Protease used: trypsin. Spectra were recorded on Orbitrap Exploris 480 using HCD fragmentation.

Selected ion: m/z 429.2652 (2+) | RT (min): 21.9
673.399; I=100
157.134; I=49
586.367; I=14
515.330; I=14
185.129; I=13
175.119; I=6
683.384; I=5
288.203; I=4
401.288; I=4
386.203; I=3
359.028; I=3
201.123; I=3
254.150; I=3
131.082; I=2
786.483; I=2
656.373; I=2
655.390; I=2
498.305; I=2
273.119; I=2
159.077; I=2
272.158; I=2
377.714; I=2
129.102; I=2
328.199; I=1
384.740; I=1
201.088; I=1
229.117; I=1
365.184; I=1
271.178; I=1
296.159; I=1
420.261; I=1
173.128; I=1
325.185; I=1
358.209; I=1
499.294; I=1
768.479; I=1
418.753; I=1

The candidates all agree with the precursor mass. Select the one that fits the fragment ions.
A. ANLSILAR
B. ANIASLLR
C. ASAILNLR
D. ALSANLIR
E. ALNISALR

Candidate D, ALSANLIR. Series b and y, matched ions: 4 for A, 4 for B, 5 for C, 9 for D and 6 for E.

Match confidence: almost certain, 99%
Assignments:
673.40	y6
157.13	a2
586.37	y5
515.33	y4
185.13	b2
175.12	y1
288.20	y2
401.29	y3
386.20	internal LSAN
201.12	internal LS
254.15	b3-H2O
131.08	internal SA-CO
786.48	y7
656.37	y6-NH3
655.39	y6-H2O
498.31	y4-NH3
273.12	internal SAN
159.08	internal SA
272.16	b3
328.20	y6-H2O^2
384.74	y7-H2O^2
271.18	y2-NH3
420.26	prec-H2O^2
173.13	internal LS-CO
325.19	b4-H2O
768.48	y7-H2O